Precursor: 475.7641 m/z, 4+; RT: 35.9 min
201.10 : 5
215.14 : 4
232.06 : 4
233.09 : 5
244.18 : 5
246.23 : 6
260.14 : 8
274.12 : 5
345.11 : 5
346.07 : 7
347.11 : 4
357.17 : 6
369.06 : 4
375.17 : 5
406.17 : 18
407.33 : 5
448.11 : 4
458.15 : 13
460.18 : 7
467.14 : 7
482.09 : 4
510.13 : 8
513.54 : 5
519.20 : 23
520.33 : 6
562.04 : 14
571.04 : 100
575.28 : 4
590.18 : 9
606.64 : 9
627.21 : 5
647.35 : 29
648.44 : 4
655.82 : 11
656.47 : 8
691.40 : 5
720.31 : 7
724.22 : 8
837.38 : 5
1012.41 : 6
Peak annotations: y2+ = 246.23, y3+ = 406.17, y4+ = 519.20, y4++ = 260.14, y5+ = 590.18, y6+ = 647.35, b10++ = 513.54, b11++ = 571.04, b12++ = 627.21, b13++ = 655.82, b14++ = 691.40, b11-H2O++ = 562.04, y4+ iso1 = 520.33, y6+ iso1 = 648.44
Proposed peptides:
  KGSLATVRPDDLGAIC[Carbamidomethyl]VK, probability 0.99
Modified residues: carbamidomethylation on C16
Intensity explained: 61%
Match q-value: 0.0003

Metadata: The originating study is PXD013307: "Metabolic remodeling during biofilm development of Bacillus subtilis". Sample: Bacillus subtilis subsp. subtilis NCIB 3610 = ATCC 6051 = DSM 10. The sample: strain: NCIB 3610; material: pellicle biofilm cells; time: 28 h. Proteins were cut into peptides with trypsin. MS/MS fragmentation: HCD. Expect fragment mass errors of up to 0.5 m/z.